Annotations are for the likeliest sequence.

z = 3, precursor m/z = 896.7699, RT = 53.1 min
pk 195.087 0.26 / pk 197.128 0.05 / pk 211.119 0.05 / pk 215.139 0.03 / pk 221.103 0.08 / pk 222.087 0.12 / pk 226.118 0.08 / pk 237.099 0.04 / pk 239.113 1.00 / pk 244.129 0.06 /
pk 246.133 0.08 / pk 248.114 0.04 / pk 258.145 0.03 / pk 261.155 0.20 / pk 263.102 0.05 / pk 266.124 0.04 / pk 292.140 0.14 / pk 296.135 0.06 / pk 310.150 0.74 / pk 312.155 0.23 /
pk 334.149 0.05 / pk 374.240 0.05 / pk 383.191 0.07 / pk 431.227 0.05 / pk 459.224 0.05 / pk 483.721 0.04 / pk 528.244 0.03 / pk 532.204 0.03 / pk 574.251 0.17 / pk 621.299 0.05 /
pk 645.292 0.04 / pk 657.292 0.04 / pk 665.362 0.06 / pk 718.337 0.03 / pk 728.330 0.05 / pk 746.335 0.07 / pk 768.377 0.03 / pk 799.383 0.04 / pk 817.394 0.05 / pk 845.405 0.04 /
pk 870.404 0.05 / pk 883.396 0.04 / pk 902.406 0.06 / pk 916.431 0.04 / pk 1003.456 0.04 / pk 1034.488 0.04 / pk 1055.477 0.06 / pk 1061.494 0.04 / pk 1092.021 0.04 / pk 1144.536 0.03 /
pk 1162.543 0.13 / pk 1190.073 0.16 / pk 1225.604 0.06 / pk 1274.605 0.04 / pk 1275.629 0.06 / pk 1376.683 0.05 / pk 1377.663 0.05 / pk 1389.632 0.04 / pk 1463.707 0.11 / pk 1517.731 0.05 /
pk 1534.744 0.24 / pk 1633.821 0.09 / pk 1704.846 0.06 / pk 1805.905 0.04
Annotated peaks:
y2: 261.155
y3: 374.240
y6: 665.362
y9: 1061.494
y10: 1162.543
y11: 1275.629
y12: 1376.683
y13: 1463.707
y14: 1534.744
y15: 1633.821
y16: 1704.846
y17: 1805.905
y19^2+: 1034.488
y20^2+: 1092.021
y22^2+: 1190.073
y23^3+: 817.394
b2: 239.113
b3: 310.150
b6: 621.299
b7: 768.377
b8: 883.396
b10: 1055.477
b10^2+: 528.244
y2-17: 244.129
y10-18: 1144.536
y14-17: 1517.731
b2-18: 221.103
b3-18: 292.140
b9-18^2+: 483.721
b19-18^2+: 1003.456
a2: 211.119
internal-PV: 197.128
internal-TI: 215.139
internal-VAS: 258.145
internal-DF: 263.102
internal-PVD: 312.155
internal-APVD: 383.191
internal-PVDF: 459.224
internal-PVDFD: 574.251
Putative peptide: THAPVDFDTAVASTITSH[Carbamidomethyl]DAGYINK [weak, 60%]; or THAPVDFDTAVASTITSHD[Carbamidomethyl]AGYINK [very weak, 10%]; or another sequence or form [very weak, 30%]
These differ only in where the modification sits.
Neutral mass: 2687.288 Da

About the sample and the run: The biological source of the sample is Escherichia coli. Cleavage enzyme: trypsin. Spectra were acquired by HCD fragmentation; the instrument was Q Exactive.